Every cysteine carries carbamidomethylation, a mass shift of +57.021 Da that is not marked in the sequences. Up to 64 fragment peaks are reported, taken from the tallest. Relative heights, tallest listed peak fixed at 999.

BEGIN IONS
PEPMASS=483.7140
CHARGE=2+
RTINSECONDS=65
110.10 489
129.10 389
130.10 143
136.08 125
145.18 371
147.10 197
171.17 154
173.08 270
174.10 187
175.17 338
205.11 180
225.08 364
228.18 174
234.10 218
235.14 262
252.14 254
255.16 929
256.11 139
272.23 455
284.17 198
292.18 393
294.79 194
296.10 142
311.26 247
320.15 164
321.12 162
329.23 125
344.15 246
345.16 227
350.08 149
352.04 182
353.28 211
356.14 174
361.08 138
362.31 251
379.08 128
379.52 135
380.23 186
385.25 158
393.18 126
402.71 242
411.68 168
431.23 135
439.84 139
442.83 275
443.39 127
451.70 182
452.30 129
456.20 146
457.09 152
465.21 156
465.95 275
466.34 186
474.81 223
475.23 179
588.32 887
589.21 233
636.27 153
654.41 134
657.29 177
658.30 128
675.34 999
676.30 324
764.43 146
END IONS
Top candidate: SGM[Oxidation]SPEQSK, very strong
PTMs: oxidation on M3 | Monoisotopic mass: 965.4124 Da | Precursor error: +1.1 ppm | Share of listed intensity explained: 31% | Cleavages seen: 6 of 8 | Protein: Serine/arginine repetitive matrix protein 2 (Srrm2, Q8BTI8) | Residues: 1094-1102 | Species: Mus musculus | Neutral mass: 965.413 Da | Order not fixed by the main ion series: S1-G2, P5-E6
Fragment ions: [(675.34, "y6"), (588.32, "y5"), (292.18, "b3"), (129.10, "y1-H2O"), (145.18, "b2"), (676.30, "y6 M+1"), (362.31, "y3"), (589.21, "y5 M+1"), (474.81, "prec-H2O++"), (234.10, "y2"), (147.10, "y1"), (361.08, "b4-H2O"), (379.08, "b4")]

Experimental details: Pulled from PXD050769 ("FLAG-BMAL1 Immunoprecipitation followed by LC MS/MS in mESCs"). The biological material was derived from Mus musculus. Conditions of this sample: strain: embryonic stem cells; material: nuclear extract; genotype: FLAG-BMAL1 expressing; treatment: anti-FLAG immunoprecipitation; extract: anti-FLAG pull-down, on-bead tryptic digest. Peptides were generated by digestion with trypsin. Peptides were fragmented with HCD and the spectra were recorded on LTQ Orbitrap. Expect fragment mass errors of up to 0.5 m/z.